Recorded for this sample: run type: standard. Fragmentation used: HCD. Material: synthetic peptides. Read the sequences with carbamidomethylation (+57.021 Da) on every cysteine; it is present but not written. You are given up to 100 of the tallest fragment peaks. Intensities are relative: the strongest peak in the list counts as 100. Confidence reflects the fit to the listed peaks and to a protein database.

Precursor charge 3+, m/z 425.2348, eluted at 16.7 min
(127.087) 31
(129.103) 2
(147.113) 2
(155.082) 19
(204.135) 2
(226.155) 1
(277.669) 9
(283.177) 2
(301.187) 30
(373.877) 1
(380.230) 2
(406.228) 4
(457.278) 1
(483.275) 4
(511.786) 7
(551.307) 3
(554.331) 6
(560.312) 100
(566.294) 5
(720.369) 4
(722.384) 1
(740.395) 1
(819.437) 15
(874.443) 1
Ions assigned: 127.087 a2, 129.103 y1-H2O, 147.113 y1, 155.082 b2, 204.135 y2, 226.155 internal-PK, 277.669 y6(2+), 283.177 y3-H2O, 301.187 y3, 373.877 y12(3+), 380.230 internal-PGPK, 406.228 y13(3+), 457.278 y5, 483.275 y10(2+), 511.786 y11(2+), 551.307 y12-H2O(2+), 554.331 y6, 560.312 y12(2+), 566.294 internal-PGPKGE, 720.369 b8, 722.384 y8-H2O, 740.395 y8, 874.443 b10
Likeliest peptide: GPPGPKGEPGVPGK
Match probability: 0.99
Alternative assignments: nothing close
Modified residues: none | Chemical formula: C57H92N16O17 | Monoisotopic mass: 1272.6826 Da | Mass error: -0.1 ppm | Cleavages seen: 11 of 13 | Residues the ladder does not order: P5-K6, G7-E8